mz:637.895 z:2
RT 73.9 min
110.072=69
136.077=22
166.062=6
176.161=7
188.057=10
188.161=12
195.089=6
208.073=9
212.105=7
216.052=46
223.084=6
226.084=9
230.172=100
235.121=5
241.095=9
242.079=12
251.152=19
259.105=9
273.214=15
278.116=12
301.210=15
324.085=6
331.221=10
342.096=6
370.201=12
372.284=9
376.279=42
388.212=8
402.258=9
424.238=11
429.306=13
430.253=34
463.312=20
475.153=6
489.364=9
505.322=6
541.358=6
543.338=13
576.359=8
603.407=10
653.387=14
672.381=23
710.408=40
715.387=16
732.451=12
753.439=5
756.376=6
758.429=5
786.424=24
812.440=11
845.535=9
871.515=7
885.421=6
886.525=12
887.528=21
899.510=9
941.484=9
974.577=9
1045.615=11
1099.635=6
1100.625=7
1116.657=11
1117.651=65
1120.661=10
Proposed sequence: (tmt)-AEIENIK(tmt) (high)
Modifications: a TMT 6/10/11-plex tag on the N-terminus and a TMT 6/10/11-plex tag on K7 | Chemical formula: C51[13C]8H101N11[15N]2O17 | Matched intensity: 35% | Cleavages seen: 6 of 6 | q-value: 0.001
Peaks accounted for:
- intact tag, 230.172
- y1, 376.279
- b2, 430.253
- b5, 786.424
- b4, 672.381
- a1, 273.214
- b1, 301.210
- b3, 543.338
- y4, 732.451
- y3, 603.407
- y2, 489.364
- a2, 402.258
- y6, 974.577
- y5, 845.535
- b6, 899.510
- a6, 871.515
- a5, 758.429

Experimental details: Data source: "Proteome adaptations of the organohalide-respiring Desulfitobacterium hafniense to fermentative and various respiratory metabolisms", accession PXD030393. Species: Desulfitobacterium hafniense DCB-2. Sample details: strain: DCB-2; material: cells; extract: OFF-Gel peptide fraction; fraction: 02. The protease here was trypsin. Recorded with HCD fragmentation (instrument: Orbitrap Fusion Lumos).